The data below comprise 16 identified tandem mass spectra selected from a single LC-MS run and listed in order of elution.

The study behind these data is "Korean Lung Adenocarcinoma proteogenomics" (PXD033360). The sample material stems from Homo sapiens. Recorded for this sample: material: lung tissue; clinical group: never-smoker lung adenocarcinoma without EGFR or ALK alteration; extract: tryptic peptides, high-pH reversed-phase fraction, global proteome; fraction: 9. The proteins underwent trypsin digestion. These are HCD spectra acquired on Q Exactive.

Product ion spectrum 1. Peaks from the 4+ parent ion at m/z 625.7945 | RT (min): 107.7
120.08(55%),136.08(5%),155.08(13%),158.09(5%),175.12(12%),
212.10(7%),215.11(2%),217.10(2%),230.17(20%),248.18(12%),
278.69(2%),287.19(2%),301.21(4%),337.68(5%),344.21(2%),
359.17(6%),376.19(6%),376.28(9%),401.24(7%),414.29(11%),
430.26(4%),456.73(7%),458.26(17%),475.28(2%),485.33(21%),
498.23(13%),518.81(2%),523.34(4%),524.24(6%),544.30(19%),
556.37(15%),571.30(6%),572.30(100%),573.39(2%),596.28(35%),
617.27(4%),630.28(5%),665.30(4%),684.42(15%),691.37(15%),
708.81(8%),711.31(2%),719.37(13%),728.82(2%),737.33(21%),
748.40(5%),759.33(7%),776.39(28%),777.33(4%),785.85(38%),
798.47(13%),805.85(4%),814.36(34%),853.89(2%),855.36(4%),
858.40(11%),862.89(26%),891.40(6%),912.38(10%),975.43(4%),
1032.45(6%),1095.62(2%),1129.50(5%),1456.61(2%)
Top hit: [TMT6plex]-GGGGNFGPGPGSNFRGGSDGYGSGR
Probability correct: 99%
Calculated mass: 2499.1479 Da | Error: +0.4 ppm | Share of listed intensity explained: 74% | Bonds covered: 18 of 24 | Residues the ladder does not order: N13-R15, G17-S18, G20-Y21, G22-G24
Fragment assignments:
ion	m/z
y1	175.12
y4	376.19
y6	596.28
y7	711.31
y9	855.36
y10	912.38
y13++	665.30
y14++	708.81
y15++	737.33
y16++	785.85
y16+++	524.24
y17++	814.36
y18++	862.89
y19++	891.40
b1	287.19
b2	344.21
b3	401.24
b4	458.26
b5	572.30
b6	719.37
b7	776.39
y1-NH3	158.09
y2-NH3	215.11
y4-NH3	359.17
y15-NH3++	728.82
y16-NH3++	777.33
y17-NH3++	805.85
y18-H2O++	853.89
a4	430.26
a5	544.30
a6	691.37
a7	748.40
GP internal	155.08
GPG internal	212.10
imm(F)	120.08
imm(Y)	136.08
intact tag	230.17

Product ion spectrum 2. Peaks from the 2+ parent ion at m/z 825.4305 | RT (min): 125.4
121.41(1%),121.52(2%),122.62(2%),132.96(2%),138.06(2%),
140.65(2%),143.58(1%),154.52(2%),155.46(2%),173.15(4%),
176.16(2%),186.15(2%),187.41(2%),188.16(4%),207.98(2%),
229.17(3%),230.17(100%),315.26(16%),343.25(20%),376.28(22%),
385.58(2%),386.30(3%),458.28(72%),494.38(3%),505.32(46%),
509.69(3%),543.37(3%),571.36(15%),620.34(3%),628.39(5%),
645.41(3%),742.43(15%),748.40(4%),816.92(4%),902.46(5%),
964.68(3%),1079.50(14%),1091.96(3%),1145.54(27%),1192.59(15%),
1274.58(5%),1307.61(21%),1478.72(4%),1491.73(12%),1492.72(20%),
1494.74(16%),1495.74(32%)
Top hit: [TMT6plex]-IDLGNC[Carbamidomethyl]QDEK[TMT6plex]
Probability correct: 99%
Calculated mass: 1648.8496 Da | Error: -1.9 ppm | Share of listed intensity explained: 75% | Bonds covered: 9 of 9 | Residues the ladder does not order: none
Fragment assignments:
ion	m/z
y1	376.28
y2	505.32
y3	620.34
y4	748.40
y7	1079.50
y8	1192.59
y9	1307.61
b1	343.25
b2	458.28
b3	571.36
b4	628.39
b5	742.43
b6	902.46
b8	1145.54
b9	1274.58
a1	315.26
a3	543.37
prec-NH3++	816.92
intact tag	230.17

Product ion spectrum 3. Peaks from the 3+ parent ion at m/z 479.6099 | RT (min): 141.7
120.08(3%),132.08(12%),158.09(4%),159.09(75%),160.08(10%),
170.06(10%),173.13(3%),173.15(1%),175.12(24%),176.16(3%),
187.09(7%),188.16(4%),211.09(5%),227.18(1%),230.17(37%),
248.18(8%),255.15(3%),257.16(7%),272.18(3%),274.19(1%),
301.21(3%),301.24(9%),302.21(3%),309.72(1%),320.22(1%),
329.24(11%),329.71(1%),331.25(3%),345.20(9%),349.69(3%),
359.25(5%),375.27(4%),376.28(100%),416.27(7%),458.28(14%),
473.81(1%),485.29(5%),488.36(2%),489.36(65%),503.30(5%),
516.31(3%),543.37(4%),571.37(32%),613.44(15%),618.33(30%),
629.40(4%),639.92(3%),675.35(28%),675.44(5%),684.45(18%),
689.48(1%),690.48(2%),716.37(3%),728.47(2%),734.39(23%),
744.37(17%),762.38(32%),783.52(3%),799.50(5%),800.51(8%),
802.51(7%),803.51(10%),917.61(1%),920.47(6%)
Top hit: [TMT6plex]-VSSDGSWLK[TMT6plex]
Probability correct: 99%
Calculated mass: 1435.8077 Da | Error: +0.1 ppm | Share of listed intensity explained: 62% | Bonds covered: 8 of 8 | Residues the ladder does not order: none
Fragment assignments:
ion	m/z
y1	376.28
y2	489.36
y3	675.44
b1	329.24
b2	416.27
b3	503.30
b4	618.33
b5	675.35
b6	762.38
y1-NH3	359.25
y3-NH3++	329.71
b3-H2O	485.29
b6-H2O	744.37
a1	301.24
a6	734.39
imm(W)	159.09
intact tag	230.17

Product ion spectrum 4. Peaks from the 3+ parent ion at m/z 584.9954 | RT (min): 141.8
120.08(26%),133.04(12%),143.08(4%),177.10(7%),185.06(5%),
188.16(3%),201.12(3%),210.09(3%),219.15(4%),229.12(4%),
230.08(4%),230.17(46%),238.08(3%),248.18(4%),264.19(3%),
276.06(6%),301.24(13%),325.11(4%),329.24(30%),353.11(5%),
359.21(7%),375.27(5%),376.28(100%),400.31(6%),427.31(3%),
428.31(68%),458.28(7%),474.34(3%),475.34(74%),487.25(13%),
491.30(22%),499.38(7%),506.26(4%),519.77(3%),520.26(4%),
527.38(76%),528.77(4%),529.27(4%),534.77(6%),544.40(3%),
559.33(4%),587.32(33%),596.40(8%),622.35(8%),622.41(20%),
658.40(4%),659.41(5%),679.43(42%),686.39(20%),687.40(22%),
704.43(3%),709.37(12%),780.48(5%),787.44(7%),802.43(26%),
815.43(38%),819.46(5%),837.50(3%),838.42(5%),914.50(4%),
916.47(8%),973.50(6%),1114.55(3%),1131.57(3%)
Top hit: [TMT6plex]-VVVC[Carbamidomethyl]DNGTGFVK[TMT6plex]
Probability correct: 99%
Calculated mass: 1751.9646 Da | Error: -0.1 ppm | Share of listed intensity explained: 68% | Bonds covered: 11 of 11 | Residues the ladder does not order: none
Fragment assignments:
ion	m/z
y1	376.28
y2	475.34
y3	622.41
y4	679.43
y5	780.48
y6	837.50
b1	329.24
b2	428.31
b3	527.38
b4	687.40
b5	802.43
b6	916.47
b7	973.50
b9	1131.57
b9-NH3	1114.55
a1	301.24
a2	400.31
a3	499.38
a4	659.41
DN internal	230.08
C[Carbamidomethyl]D internal	276.06
imm(F)	120.08
imm(C(cam))	133.04
intact tag	230.17
Likely also present: [TMT6plex]-EVEVEVESMDK[TMT6plex], charge 3, m/z 584.64; its peaks: b2 458.28, y2 491.30, b3 587.32, y3 622.35, b4 686.39, y4 709.37, b5 815.43, y5 838.42, b6 914.50

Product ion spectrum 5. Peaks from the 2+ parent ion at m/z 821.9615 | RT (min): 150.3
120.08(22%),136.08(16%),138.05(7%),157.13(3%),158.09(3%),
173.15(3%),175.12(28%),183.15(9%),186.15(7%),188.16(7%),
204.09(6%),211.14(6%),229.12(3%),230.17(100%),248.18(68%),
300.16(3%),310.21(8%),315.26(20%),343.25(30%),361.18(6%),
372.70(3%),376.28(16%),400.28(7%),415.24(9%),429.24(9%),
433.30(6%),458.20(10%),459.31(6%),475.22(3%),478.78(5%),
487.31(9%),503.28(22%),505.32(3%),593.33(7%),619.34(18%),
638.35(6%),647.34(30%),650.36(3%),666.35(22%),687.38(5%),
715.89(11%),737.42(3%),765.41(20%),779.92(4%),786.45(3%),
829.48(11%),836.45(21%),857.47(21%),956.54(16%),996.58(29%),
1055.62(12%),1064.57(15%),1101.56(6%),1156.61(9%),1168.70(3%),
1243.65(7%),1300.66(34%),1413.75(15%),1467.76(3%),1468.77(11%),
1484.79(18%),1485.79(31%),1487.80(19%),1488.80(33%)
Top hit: [TMT6plex]-LGSC[Carbamidomethyl]PIVVLNGER
Probability correct: 99%
Calculated mass: 1641.9075 Da | Error: +0.6 ppm | Share of listed intensity explained: 47% | Bonds covered: 10 of 12 | Residues the ladder does not order: P5-I6, G11-E12
Fragment assignments:
ion	m/z
y1	175.12
y3	361.18
y4	475.22
y6	687.38
y7	786.45
y9	996.58
y10	1156.61
y11	1243.65
y12	1300.66
b1	343.25
b2	400.28
b3	487.31
b4	647.34
b6	857.47
b7	956.54
b8	1055.62
b9	1168.70
y1-NH3	158.09
y4-NH3	458.20
a1	315.26
a3	459.31
a4	619.34
a6	829.48
PIV internal	310.21
intact tag	230.17

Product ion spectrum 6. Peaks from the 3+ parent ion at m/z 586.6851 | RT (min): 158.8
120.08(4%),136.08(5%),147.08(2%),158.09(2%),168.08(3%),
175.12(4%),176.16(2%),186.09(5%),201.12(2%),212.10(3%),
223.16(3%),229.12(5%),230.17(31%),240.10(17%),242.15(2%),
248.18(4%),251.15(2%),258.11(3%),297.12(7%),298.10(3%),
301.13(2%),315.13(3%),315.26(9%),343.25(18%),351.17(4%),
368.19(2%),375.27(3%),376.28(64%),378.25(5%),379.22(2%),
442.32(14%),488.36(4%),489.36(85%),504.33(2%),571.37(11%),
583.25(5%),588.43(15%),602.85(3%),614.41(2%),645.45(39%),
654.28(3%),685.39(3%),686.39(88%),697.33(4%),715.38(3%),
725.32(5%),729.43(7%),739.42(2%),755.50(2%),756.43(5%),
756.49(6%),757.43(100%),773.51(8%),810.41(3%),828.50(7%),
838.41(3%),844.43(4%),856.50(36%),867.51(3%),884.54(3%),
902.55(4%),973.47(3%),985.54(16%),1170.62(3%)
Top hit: [TMT6plex]-IVEDAVEQGVLK[TMT6plex]
Probability correct: 99%
Calculated mass: 1757.0340 Da | Error: -0.3 ppm | Share of listed intensity explained: 84% | Bonds covered: 11 of 11 | Residues the ladder does not order: none
Fragment assignments:
ion	m/z
y1	376.28
y2	489.36
y3	588.43
y4	645.45
y5	773.51
y6	902.55
b1	343.25
b2	442.32
b3	571.37
b4	686.39
b5	757.43
b6	856.50
b7	985.54
b9	1170.62
y5-NH3	756.49
y6-H2O	884.54
b5-H2O	739.42
a1	315.26
a5	729.43
a6	828.50
QG-CO internal	158.09
QG internal	186.09
VE-CO internal	201.12
VE internal	229.12
EQ-H2O internal	240.10
EQ internal	258.11
EQG-H2O internal	297.12
EQG internal	315.13
intact tag	230.17

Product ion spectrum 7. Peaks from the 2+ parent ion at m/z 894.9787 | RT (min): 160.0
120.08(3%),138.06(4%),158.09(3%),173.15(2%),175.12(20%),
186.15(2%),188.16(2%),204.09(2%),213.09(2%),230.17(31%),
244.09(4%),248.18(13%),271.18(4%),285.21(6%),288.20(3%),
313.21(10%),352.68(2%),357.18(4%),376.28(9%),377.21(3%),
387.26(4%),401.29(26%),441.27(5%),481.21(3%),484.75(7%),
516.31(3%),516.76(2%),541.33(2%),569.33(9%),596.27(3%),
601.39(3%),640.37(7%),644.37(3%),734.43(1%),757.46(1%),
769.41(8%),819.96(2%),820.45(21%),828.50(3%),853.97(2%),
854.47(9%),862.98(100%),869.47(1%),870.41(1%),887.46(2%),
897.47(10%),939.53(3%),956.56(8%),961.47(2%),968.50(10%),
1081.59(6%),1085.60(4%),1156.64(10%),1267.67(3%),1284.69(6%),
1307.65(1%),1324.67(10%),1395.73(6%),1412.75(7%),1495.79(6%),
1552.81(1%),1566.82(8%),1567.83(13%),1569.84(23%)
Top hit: [TMT6plex]-M[Oxidation]QQAEQALQDILR
Probability correct: 99%
Calculated mass: 1787.9403 Da | Error: +1.4 ppm | Share of listed intensity explained: 65% | Bonds covered: 12 of 12 | Residues the ladder does not order: none
Fragment assignments:
ion	m/z
y1	175.12
y2	288.20
y3	401.29
y4	516.31
y5	644.37
y6	757.46
y7	828.50
y8	956.56
y9	1085.60
y10	1156.64
y11	1284.69
y12	1412.75
b1	377.21
b6	961.47
y1-NH3	158.09
y2-NH3	271.18
y8-NH3	939.53
y11-NH3	1267.67
y12-NH3	1395.73
b2-CH4SO	441.27
b3-CH4SO	569.33
b4-CH4SO	640.37
b5-CH4SO	769.41
b6-CH4SO	897.47
b7-CH4SO	968.50
b8-CH4SO	1081.59
b10-CH4SO	1324.67
prec-CH4SO++	862.98
LQD internal	357.18
intact tag	230.17

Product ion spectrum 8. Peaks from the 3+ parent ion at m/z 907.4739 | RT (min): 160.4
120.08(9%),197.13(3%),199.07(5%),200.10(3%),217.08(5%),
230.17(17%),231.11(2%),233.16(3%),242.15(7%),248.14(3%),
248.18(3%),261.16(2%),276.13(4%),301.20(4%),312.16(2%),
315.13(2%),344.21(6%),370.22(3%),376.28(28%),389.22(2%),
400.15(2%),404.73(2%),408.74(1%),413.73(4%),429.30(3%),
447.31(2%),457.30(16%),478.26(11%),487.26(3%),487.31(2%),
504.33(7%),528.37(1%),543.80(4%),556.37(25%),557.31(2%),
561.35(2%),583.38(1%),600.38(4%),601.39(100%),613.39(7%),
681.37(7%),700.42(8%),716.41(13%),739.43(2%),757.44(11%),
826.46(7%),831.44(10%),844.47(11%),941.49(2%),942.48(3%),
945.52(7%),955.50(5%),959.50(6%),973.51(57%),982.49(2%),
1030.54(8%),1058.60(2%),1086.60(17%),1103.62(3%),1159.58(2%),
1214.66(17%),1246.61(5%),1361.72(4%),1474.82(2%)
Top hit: [TMT6plex]-NLVGSGSEIQFLSEAQDDPQK[TMT6plex]
Probability correct: 99%
Calculated mass: 2719.4070 Da | Error: -2.6 ppm | Share of listed intensity explained: 88% | Bonds covered: 20 of 20 | Residues the ladder does not order: none
Fragment assignments:
ion	m/z
y1	376.28
y2	504.33
y3	601.39
y3++	301.20
y4	716.41
y5	831.44
y6	959.50
y7	1030.54
y8	1159.58
y9	1246.61
y15++	982.49
b1	344.21
b2	457.30
b3	556.37
b4	613.39
b5	700.42
b6	757.44
b7	844.47
b8	973.51
b9	1086.60
b10	1214.66
b11	1361.72
b12	1474.82
y2-NH3	487.31
y3-H2O	583.38
y6-H2O	941.49
y6-NH3	942.48
b6-H2O	739.43
b7-H2O	826.46
b8-H2O	955.50
a2	429.30
a3	528.37
a8	945.52
a9	1058.60
SE-H2O internal	199.07
AQ internal	200.10
SE internal	217.08
FL-CO internal	233.16
IQ internal	242.15
QF-CO internal	248.14
FL internal	261.16
QF internal	276.13
AQD internal	315.13
IQF internal	389.22
imm(F)	120.08
intact tag	230.17

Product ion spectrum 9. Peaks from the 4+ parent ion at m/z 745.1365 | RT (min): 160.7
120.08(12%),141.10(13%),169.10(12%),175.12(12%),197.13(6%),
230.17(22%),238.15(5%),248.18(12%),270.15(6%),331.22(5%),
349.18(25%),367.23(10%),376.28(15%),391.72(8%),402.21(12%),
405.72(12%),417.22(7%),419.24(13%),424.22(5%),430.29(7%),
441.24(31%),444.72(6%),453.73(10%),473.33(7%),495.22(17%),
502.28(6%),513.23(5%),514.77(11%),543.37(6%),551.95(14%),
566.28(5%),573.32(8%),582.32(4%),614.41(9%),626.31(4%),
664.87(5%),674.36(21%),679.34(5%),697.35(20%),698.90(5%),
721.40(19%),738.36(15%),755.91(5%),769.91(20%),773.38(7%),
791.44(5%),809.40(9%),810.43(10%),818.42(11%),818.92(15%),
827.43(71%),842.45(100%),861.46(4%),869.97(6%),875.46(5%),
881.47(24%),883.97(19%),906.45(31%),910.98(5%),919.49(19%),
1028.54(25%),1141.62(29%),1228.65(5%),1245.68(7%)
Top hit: [TMT6plex]-HSQDLAFLSM[Oxidation]LNDIAAVPATAM[Oxidation]PFR
Probability correct: 99%
Calculated mass: 2976.5040 Da | Error: +4.3 ppm | Share of listed intensity explained: 57% | Bonds covered: 14 of 24 | Residues the ladder does not order: S2-Q3, M10-V17, T20-A21, P23-F24
Fragment assignments:
ion	m/z
y1	175.12
y3	419.24
y4	566.28
y6	738.36
y7	809.40
y8	906.45
y8++	453.73
b1	367.23
b3	582.32
b4	697.35
b4++	349.18
b5	810.43
b5++	405.72
b6	881.47
b6++	441.24
b7	1028.54
b7++	514.77
b8	1141.62
b9	1228.65
y3-NH3	402.21
y4-CH4SO	502.28
y5-CH4SO	573.32
y6-CH4SO	674.36
y8-CH4SO	842.45
y8-H2O++	444.72
b4-H2O	679.34
PAT internal	270.15
imm(F)	120.08
intact tag	230.17

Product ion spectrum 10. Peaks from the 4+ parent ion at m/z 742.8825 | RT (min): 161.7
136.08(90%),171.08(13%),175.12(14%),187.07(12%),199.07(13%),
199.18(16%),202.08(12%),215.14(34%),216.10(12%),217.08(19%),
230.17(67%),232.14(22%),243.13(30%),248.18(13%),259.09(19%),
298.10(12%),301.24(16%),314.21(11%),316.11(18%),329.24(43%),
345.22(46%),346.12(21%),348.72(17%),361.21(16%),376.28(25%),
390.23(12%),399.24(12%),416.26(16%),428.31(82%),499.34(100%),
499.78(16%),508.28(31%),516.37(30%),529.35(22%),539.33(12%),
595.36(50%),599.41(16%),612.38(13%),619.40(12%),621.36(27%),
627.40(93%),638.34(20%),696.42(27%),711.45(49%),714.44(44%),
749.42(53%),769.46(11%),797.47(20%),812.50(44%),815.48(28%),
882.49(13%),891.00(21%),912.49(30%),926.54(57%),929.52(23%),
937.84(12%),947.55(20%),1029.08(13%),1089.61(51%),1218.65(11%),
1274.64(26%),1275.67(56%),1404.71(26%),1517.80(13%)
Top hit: [TMT6plex]-VVAQSTNSEEIIEGEYNTVM[Oxidation]LAIGR
Probability correct: 99%
Calculated mass: 2967.5062 Da | Error: -1.8 ppm | Share of listed intensity explained: 73% | Bonds covered: 13 of 24 | Residues the ladder does not order: S8-E10, I11-M20
Fragment assignments:
ion	m/z
y1	175.12
y2	232.14
y3	345.22
y4	416.26
y5	529.35
b1	329.24
b2	428.31
b3	499.34
b4	627.40
b5	714.44
b6	815.48
b7	929.52
b10	1274.64
y4-NH3	399.24
y6-CH4SO	612.38
y7-CH4SO	711.45
y8-CH4SO	812.50
y9-CH4SO	926.54
y10-CH4SO	1089.61
y11-CH4SO	1218.65
y12-CH4SO	1275.67
y13-CH4SO	1404.71
y14-CH4SO	1517.80
b5-H2O	696.42
b6-H2O	797.47
a1	301.24
a4	599.41
EG internal	187.07
SE-H2O internal	199.07
NS internal	202.08
EI-CO internal	215.14
QS internal	216.10
SE internal	217.08
EI internal	243.13
EE internal	259.09
EGE-H2O internal	298.10
EGE internal	316.11
SEE internal	346.12
imm(Y)	136.08
intact tag	230.17

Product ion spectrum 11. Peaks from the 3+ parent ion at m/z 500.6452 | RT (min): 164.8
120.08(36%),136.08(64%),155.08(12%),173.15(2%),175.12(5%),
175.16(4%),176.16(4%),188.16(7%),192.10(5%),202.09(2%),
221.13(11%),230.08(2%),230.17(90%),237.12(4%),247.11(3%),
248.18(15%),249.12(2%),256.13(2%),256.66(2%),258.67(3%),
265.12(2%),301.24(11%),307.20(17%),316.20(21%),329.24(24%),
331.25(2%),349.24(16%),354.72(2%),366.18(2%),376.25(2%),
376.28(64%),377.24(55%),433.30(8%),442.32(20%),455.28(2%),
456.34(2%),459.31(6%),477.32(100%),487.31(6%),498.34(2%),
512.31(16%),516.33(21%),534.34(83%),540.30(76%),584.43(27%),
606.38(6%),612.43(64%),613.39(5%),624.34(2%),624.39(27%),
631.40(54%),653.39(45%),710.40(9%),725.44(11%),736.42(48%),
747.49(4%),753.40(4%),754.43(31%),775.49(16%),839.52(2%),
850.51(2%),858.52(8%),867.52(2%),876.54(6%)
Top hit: [TMT6plex]-VLGIYTFTK[TMT6plex]
Probability correct: 99%
Calculated mass: 1498.9165 Da | Error: -1.8 ppm | Share of listed intensity explained: 48% | Bonds covered: 7 of 8 | Residues the ladder does not order: G3-I4
Fragment assignments:
ion	m/z
y1	376.28
y2	477.32
y3	624.39
y4	725.44
b1	329.24
b2	442.32
b4	612.43
b5	775.49
b6	876.54
y2-H2O	459.31
y3-H2O	606.38
b6-H2O	858.52
a1	301.24
a4	584.43
a5	747.49
imm(F)	120.08
imm(Y)	136.08
intact tag	230.17

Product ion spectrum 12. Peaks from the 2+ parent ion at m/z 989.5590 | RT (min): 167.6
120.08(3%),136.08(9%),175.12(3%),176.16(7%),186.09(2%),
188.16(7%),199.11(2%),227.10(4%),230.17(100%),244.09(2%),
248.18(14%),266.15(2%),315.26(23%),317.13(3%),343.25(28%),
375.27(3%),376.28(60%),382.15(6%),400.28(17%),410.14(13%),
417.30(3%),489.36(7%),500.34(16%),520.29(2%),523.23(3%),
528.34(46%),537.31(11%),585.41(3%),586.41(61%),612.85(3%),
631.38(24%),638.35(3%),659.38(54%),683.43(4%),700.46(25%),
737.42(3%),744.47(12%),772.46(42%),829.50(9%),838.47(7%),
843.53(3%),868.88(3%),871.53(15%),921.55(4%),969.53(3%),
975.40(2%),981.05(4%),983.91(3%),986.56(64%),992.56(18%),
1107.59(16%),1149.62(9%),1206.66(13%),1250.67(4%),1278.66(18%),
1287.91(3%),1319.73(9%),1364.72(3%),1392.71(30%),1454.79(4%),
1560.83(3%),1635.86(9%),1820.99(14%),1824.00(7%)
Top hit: [TMT6plex]-LGQMIVDYENPLK[TMT6plex]
Probability correct: 99%
Calculated mass: 1977.1011 Da | Error: +1.2 ppm | Share of listed intensity explained: 85% | Bonds covered: 12 of 12 | Residues the ladder does not order: none
Fragment assignments:
ion	m/z
y1	376.28
y2	489.36
y3	586.41
y4	700.46
y5	829.50
y6	992.56
y7	1107.59
y8	1206.66
y9	1319.73
y12	1635.86
b1	343.25
b2	400.28
b3	528.34
b4	659.38
b5	772.46
b6	871.53
b7	986.56
b8	1149.62
b9	1278.66
b10	1392.71
y4-NH3	683.43
y11-H2O	1560.83
b7-NH3	969.53
a1	315.26
a3	500.34
a4	631.38
a5	744.47
a6	843.53
a9	1250.67
a10	1364.72
prec-NH3++	981.05
GQ internal	186.09
EN internal	244.09
GQM internal	317.13
imm(Y)	136.08
intact tag	230.17

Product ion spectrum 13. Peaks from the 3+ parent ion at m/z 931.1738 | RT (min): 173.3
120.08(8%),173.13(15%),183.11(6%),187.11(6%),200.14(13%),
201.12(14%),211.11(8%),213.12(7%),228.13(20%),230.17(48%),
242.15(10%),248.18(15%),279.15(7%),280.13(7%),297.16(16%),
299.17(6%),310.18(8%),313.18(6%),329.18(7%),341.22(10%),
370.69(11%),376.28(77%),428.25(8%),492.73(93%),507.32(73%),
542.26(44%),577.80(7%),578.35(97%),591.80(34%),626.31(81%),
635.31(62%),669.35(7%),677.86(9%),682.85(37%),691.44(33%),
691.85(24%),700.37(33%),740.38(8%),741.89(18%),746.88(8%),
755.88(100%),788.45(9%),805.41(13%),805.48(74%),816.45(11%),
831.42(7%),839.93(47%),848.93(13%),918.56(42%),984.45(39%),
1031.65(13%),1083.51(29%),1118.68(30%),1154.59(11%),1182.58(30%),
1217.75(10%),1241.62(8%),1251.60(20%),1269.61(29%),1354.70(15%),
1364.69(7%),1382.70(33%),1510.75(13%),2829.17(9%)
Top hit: [TMT6plex]-QDM[Oxidation]PSEDVVSLQVSLINLAMK[TMT6plex]
Probability correct: 90%
Calculated mass: 2790.4913 Da | Error: +3.0 ppm | Share of listed intensity explained: 45% | Bonds covered: 9 of 20 | Residues the ladder does not order: Q1-Q12
Fragment assignments:
ion	m/z
y1	376.28
y2	507.32
y3	578.35
y4	691.44
y5	805.48
y6	918.56
y7	1031.65
y8	1118.68
y9	1217.75
y5-NH3	788.45
b5-CH4SO	740.38
b7-CH4SO	984.45
b8-CH4SO	1083.51
b9-CH4SO	1182.58
b10-CH4SO	1269.61
b11-CH4SO	1382.70
b12-CH4SO	1510.75
NLA internal	299.17
SLQ internal	329.18
LQV internal	341.22
VSLQ internal	428.25
intact tag	230.17

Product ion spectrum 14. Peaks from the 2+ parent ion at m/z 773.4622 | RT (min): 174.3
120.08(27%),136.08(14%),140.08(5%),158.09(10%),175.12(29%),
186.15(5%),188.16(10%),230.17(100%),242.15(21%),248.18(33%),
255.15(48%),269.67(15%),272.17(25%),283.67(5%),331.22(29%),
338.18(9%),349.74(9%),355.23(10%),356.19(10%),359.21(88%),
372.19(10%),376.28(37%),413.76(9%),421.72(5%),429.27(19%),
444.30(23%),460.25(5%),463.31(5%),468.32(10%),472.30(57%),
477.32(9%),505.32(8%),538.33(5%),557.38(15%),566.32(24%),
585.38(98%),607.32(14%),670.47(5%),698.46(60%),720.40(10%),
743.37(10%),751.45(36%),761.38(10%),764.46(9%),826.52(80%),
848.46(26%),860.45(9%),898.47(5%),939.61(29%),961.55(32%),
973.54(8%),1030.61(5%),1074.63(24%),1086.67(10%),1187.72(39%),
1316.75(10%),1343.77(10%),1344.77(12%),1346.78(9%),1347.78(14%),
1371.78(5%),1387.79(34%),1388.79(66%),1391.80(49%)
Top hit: [TMT6plex]-ELLIQIFSTPR
Probability correct: 99%
Calculated mass: 1544.9129 Da | Error: -2.0 ppm | Share of listed intensity explained: 64% | Bonds covered: 9 of 10 | Residues the ladder does not order: S8-T9
Fragment assignments:
ion	m/z
y1	175.12
y2	272.17
y4	460.25
y5	607.32
y6	720.40
y7	848.46
y8	961.55
y9	1074.63
y10	1187.72
b1	359.21
b2	472.30
b3	585.38
b4	698.46
b5	826.52
b6	939.61
b7	1086.67
y1-NH3	158.09
y2-NH3	255.15
y3-NH3	356.19
a1	331.22
a2	444.30
a3	557.38
a4	670.47
prec-H2O++	764.46
IQ internal	242.15
LIQ internal	355.23
LLIQ internal	468.32
imm(F)	120.08
intact tag	230.17

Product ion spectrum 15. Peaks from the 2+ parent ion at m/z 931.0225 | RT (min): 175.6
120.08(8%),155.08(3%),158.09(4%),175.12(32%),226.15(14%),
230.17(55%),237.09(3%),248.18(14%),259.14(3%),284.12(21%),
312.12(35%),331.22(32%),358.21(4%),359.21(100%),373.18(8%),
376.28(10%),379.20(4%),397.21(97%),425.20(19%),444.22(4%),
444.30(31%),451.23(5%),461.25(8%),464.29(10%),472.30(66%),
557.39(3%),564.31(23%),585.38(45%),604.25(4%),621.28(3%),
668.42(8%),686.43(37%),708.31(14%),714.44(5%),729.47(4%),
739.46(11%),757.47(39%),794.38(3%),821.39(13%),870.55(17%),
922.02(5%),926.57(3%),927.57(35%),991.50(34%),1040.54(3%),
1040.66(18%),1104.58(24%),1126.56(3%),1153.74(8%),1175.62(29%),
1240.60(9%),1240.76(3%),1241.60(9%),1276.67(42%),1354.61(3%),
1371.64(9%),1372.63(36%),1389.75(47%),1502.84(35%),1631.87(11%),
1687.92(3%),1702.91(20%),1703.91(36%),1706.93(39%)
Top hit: [TMT6plex]-EILTALGLLSC[Carbamidomethyl]ANTR
Probability correct: 99%
Calculated mass: 1860.0342 Da | Error: -2.0 ppm | Share of listed intensity explained: 64% | Bonds covered: 12 of 14 | Residues the ladder does not order: A12-T14
Fragment assignments:
ion	m/z
y1	175.12
y4	461.25
y5	621.28
y6	708.31
y7	821.39
y9	991.50
y10	1104.58
y11	1175.62
y12	1276.67
y13	1389.75
y14	1502.84
b1	359.21
b2	472.30
b3	585.38
b4	686.43
b5	757.47
b6	870.55
b7	927.57
b8	1040.66
b9	1153.74
y1-NH3	158.09
y2-NH3	259.14
y3-NH3	373.18
y4-NH3	444.22
y5-NH3	604.25
b4-H2O	668.42
b5-H2O	739.46
a1	331.22
a2	444.30
a3	557.39
a5	729.47
prec-H2O++	922.02
intact tag	230.17

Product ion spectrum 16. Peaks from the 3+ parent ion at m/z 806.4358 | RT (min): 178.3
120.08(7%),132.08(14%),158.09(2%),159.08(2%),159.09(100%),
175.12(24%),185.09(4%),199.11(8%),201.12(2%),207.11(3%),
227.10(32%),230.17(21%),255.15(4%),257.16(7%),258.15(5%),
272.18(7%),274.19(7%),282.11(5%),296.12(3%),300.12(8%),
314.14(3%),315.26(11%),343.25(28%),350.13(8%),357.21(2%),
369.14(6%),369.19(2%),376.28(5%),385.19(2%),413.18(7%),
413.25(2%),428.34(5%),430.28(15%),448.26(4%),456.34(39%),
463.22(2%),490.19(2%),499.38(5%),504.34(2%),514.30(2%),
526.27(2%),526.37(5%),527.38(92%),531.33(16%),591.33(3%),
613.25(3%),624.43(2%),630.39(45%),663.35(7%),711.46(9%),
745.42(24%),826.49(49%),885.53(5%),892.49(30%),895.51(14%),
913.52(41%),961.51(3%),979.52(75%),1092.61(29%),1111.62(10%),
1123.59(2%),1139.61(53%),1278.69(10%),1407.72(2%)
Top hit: [TMT6plex]-LLAPSDSPEWLSFDVTGVVR
Probability correct: 99%
Calculated mass: 2416.2841 Da | Error: +0.6 ppm | Share of listed intensity explained: 93% | Bonds covered: 18 of 19 | Residues the ladder does not order: G17-V18
Fragment assignments:
ion	m/z
y1	175.12
y2	274.19
y4	430.28
y5	531.33
y6	630.39
y7	745.42
y8	892.49
y9	979.52
y10	1092.61
y11	1278.69
y12	1407.72
b1	343.25
b2	456.34
b3	527.38
b4	624.43
b5	711.46
b6	826.49
b7	913.52
b9	1139.61
y1-NH3	158.09
y2-NH3	257.16
y4-NH3	413.25
y5-NH3	514.30
y9-H2O	961.51
b7-H2O	895.51
a1	315.26
a2	428.34
a3	499.38
a7	885.53
a9	1111.62
PS internal	185.09
PE-CO internal	199.11
LS internal	201.12
PE internal	227.10
VTG internal	258.15
PSD-H2O internal	282.11
SPE-H2O internal	296.12
PSD internal	300.12
SPE internal	314.14
SFD internal	350.13
VTGV internal	357.21
PEW internal	413.18
LSFD internal	463.22
PEWL internal	526.27
PSDSPE internal	613.25
imm(F)	120.08
imm(W)	159.09
intact tag	230.17